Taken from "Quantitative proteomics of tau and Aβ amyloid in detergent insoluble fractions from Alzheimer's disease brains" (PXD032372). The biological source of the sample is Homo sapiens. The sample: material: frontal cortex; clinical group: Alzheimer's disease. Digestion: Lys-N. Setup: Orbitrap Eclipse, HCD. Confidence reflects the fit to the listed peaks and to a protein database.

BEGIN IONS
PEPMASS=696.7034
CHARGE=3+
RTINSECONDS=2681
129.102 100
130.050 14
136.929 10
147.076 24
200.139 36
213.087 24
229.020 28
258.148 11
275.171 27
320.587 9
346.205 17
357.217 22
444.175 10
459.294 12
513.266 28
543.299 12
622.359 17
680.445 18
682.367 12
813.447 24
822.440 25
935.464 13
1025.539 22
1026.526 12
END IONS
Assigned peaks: 129.102 -> b2(2+), 130.050 -> y1-NH3, 147.076 -> y1, 200.139 -> int AK, 213.087 -> int PD, 258.148 -> y2-NH3, 275.171 -> y2, 346.205 -> y3, 444.175 -> int AEEN, 459.294 -> y4, 513.266 -> b9(2+), 622.359 -> y5, 682.367 -> b6-NH3, 813.447 -> b7, 822.440 -> y7, 1025.539 -> b9
Suggested sequence: KKLAEENPDLQEAYIAKQ
Match confidence: 0.99
Other possibilities: -
Modified residues: none
Chemical formula: C92H150N24O31
Precursor error: -0.7 ppm
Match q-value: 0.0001
Source protein: Ganglioside-induced differentiation-associated protein 1 (GDAP1, Q8TB36)
Organism: Homo sapiens
Precursor neutral mass: 2087.088 Da
Residues the ladder does not order: L3-N7, P8-D9, L10-Q11, E12-A13